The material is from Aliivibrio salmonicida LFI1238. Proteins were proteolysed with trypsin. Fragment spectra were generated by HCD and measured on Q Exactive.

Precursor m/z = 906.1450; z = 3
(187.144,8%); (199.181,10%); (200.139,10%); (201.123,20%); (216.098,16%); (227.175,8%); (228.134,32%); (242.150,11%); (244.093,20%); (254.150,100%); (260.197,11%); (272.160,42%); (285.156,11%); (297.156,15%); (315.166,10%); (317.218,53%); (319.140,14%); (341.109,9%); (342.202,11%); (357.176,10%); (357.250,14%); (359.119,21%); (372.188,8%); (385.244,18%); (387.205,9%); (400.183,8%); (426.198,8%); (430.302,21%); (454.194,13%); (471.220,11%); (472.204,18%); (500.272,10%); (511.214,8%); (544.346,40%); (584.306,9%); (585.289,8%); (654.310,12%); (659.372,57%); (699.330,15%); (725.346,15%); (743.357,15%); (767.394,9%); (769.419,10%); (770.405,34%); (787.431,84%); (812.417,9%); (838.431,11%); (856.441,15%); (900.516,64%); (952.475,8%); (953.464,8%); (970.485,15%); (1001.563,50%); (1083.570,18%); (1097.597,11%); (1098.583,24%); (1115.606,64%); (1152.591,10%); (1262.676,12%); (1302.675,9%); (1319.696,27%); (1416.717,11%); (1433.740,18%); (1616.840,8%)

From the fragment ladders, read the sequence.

Converting the precursor at m/z 906.1450 (3+) to neutral mass gives 2715.413 Da.

y ladder from the C-terminus, baseline water + proton = 19.018:
y2 260.197: +241.179 = tentatively K + L/I, order unknown
y3 317.218: +57.021 = G
y4 430.302: +113.084 = L/I
y5 544.346: +114.044 = N
y6 659.372: +115.026 = D
y7 787.431: +128.059 = Q
y8 900.516: +113.085 = L/I
y9 1001.563: +101.047 = T
y10 1115.606: +114.043 = N
y11 1262.676: +147.070 = F
y12 1319.696: +57.020 = G
y13 1433.740: +114.044 = N
MH+ minus the last y ion: 1282.68 = an open gap

b series read N-terminus first; origin at a proton (1.007):
b(n) 272.160: +271.153 = an open gap
b(n) 385.244: +113.084 = L/I
b(n) 500.272: +115.028 = D
b(n) 743.357: +243.085 = tentatively D + Q, or E + N, or G + W, order unknown
b(n) 856.441: +113.084 = L/I
b(n) 970.485: +114.044 = N
b(n) 1083.570: +113.085 = L/I

Between the cleavages of b 1083.570 and y 1433.740, by the precursor mass: 200.12 = tentatively L/I + S, or T + V, order unknown

That gives <gap 271.153>LD<gap 243.085>LNL<gap 200.12>NGFNTLQDNLG<gap 241.179>; these steps do not settle the rest. Leu and Ile weigh the same, so both are written L.

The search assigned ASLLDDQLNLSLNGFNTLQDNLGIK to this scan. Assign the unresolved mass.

ASL weighs 271.153, for the gap of 271.153.
DQ weighs 243.086, for the gap of 243.085.
SL weighs 200.116, for the gap of 200.12.
IK weighs 241.179, for the gap of 241.179.
Whole peptide: calculated 2715.408 Da, measured 2715.413.

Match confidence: 99%
Assigned peaks: 199.181 [int(LL-CO)], 200.139 [int(LN-CO)], 201.123 [int(SL)], 216.098 [int(NT)], 227.175 [int(LL)], 228.134 [int(LN)], 242.150 [int(QL)], 244.093 [int(DQ)], 254.150 [b3-H2O+], 260.197 [y2+], 272.160 [b3+], 285.156 [int(LNG)], 297.156 [int(NLS-H2O)], 315.166 [int(NLS)], 317.218 [y3+], 319.140 [int(NGF)], 342.202 [int(LLD)], 357.176 [int(DQL)], 357.250 [a4+], 359.119 [int(DDQ)], 372.188 [int(SLNG)], 385.244 [b4+], 400.183 [int(DNLG)], 430.302 [y4+], 471.220 [int(DQLN)], 472.204 [int(LDDQ)], 500.272 [b5+], 544.346 [y5+], 659.372 [y6+], 725.346 [b7-H2O+], 743.357 [b7+], 769.419 [y7-H2O+], 770.405 [y7-NH3+], 787.431 [y7+], 838.431 [b8-H2O+], 856.441 [b8+], 900.516 [y8+], 952.475 [b9-H2O+], 953.464 [b9-NH3+], 970.485 [b9+], 1001.563 [y9+], 1083.570 [b10+], 1097.597 [y10-H2O+], 1098.583 [y10-NH3+], 1115.606 [y10+], 1152.591 [b11-H2O+], 1262.676 [y11+], 1302.675 [y12-NH3+], 1319.696 [y12+], 1416.717 [y13-NH3+], 1433.740 [y13+], 1616.840 [y15-NH3+]